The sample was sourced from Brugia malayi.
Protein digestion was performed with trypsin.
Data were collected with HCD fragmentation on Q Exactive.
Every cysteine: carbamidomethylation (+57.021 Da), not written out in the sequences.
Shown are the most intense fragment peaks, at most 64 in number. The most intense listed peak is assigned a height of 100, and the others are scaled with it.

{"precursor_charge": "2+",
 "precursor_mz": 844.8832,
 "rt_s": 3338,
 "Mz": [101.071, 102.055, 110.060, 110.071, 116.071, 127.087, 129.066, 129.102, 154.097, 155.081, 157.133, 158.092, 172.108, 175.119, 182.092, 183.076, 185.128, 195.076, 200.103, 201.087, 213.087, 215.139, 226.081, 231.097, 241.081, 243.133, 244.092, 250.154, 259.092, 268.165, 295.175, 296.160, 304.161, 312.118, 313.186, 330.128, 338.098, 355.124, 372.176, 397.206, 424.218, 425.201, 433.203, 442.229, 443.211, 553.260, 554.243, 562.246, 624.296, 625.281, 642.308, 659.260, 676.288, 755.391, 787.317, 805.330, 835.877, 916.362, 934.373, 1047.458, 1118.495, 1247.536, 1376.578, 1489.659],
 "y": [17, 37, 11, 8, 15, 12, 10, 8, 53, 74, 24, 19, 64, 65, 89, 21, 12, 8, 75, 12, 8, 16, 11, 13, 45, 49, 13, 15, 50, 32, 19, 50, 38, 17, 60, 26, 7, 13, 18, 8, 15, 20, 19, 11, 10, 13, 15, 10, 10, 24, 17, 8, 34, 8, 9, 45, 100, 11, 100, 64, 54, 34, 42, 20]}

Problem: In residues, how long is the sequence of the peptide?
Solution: A total of 14 residues.

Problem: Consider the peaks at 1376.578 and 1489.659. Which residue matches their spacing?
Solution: The distance between the peaks is 113.081, which fits the residue mass of leucine or isoleucine (L/I), 113.084.

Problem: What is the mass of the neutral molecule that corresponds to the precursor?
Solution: It is 1687.752 Da, since (m/z − 1.00728) × 2 gives that value.

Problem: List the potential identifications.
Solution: QAIEEAIEENEEER [0.99]

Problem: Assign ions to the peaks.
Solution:
- 101.071: a1
- 102.055: imm(E)
- 157.133: AI-CO internal
- 158.092: y1-NH3
- 172.108: a2
- 175.119: y1
- 182.092: b2-H2O
- 183.076: b2-NH3
- 185.128: AI internal
- 200.103: b2
- 201.087: EA internal
- 215.139: IE-CO internal
- 226.081: EN-H2O internal
- 231.097: EE-CO internal
- 241.081: EE-H2O internal
- 243.133: IE internal
- 244.092: EN internal
- 259.092: EE internal
- 295.175: b3-H2O
- 296.160: b3-NH3
- 304.161: y2
- 312.118: EEA-H2O internal
- 313.186: b3
- 330.128: EEA internal
- 372.176: IEE internal
- 424.218: b4-H2O
- 425.201: b4-NH3
- 433.203: y3
- 442.229: b4
- 443.211: AIEE internal
- 553.260: b5-H2O
- 554.243: b5-NH3
- 562.246: y4
- 624.296: b6-H2O
- 625.281: b6-NH3
- 642.308: b6
- 659.260: y5-NH3
- 676.288: y5
- 755.391: b7
- 787.317: y6-H2O
- 805.330: y6
- 835.877: parent-H2O^2
- 916.362: y7-H2O
- 934.373: y7
- 1047.458: y8
- 1118.495: y9
- 1247.536: y10
- 1376.578: y11
- 1489.659: y12